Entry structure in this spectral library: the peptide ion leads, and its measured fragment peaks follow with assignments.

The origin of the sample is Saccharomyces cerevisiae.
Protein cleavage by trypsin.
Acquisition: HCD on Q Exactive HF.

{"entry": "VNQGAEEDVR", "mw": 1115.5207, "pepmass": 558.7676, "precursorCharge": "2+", "m_z": [84.0450,84.0814,85.0290,86.0970,97.0293,101.0712,102.0551,109.0290,114.0553,126.0547,127.0394,129.1023,132.0769,133.0497,147.1130,156.0656,162.0757,169.0973,174.0764,175.1191,186.1243,187.0591,197.0929,214.1185,226.0822,243.1089,269.0634,274.1876,342.1776,389.2132,443.2077,518.2546,647.3007,718.3406,748.7510,775.3585,886.3956,887.3849,903.4114,924.2492], "rel": [201,269,206,137,239,245,75,81,84,85,192,180,127,64,80,450,96,91,138,331,62,190,128,194,77,88,117,999,67,105,73,135,163,180,71,535,135,65,130,70], "label": ["Imm-E-H2O","","","","","Imm-Q","Imm-E","","","","","","","","","","","","","y1","a2","","b2-NH3","b2","","internal-NQ","","y2","b3","y3","y8-H2O(2+)","y4","y5","y6","","y7","y8-NH3","","y8",""]}
Certainty: 0.99

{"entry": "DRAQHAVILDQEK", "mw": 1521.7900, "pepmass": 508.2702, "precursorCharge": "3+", "m_z": [107.0497,110.0714,119.0494,120.0813,122.0603,129.1023,130.0863,136.0757,136.0869,143.1179,147.0446,147.1129,155.0810,175.1193,185.1642,227.0682,228.1024,240.0998,244.0938,258.1439,282.1374,287.1967,290.6506,304.6478,326.1707,340.1665,387.1312,387.1874,389.7014,399.1335,443.2412,471.2305,479.1814,491.1758,519.2386,580.2991,608.2919,632.3223,679.3212,778.3920], "rel": [147,999,96,109,193,507,197,782,81,115,102,156,77,113,83,98,80,99,82,89,101,153,528,572,124,471,78,102,154,167,78,480,77,236,117,91,213,127,99,114], "label": ["","Imm-H","","","","y1-H2O","y1-NH3","","","","","y1","","","","","","","internal-DQ","y2-H2O","","","","b5(2+)","","b6(2+)","","y3-NH3","b7(2+)","","","b4","","","y4","","b5","y5","b6","b7"]}
Certainty: 0.99

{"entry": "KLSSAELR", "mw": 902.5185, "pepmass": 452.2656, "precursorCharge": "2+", "m_z": [84.0447,84.0813,86.0970,101.0715,101.1078,104.0534,129.1024,157.1335,173.1285,175.1187,185.1281,197.1642,204.1347,220.5827,288.2047,338.8823,351.6642,356.8928,372.8838,374.9037,415.8646,416.8627,417.2508,428.8400,433.8387,433.8876,434.8481,442.8270,446.8495,463.2320,469.8159,478.7973,488.8090,506.8191,575.3146,662.3474,703.3014,720.3335,775.4301,790.4417], "rel": [52,760,603,155,66,80,588,502,62,106,90,79,88,415,158,999,64,928,45,796,494,342,46,93,115,92,209,61,81,85,56,74,68,115,52,419,71,57,251,49], "label": ["Imm-E-H2O","Imm-K-NH3","Imm-L/I","","a1","","","","","y1","","","","","y2","","","","","","","","y3","","","","","","","","","","","","y5","y6","","","y7",""]}
Certainty: 0.99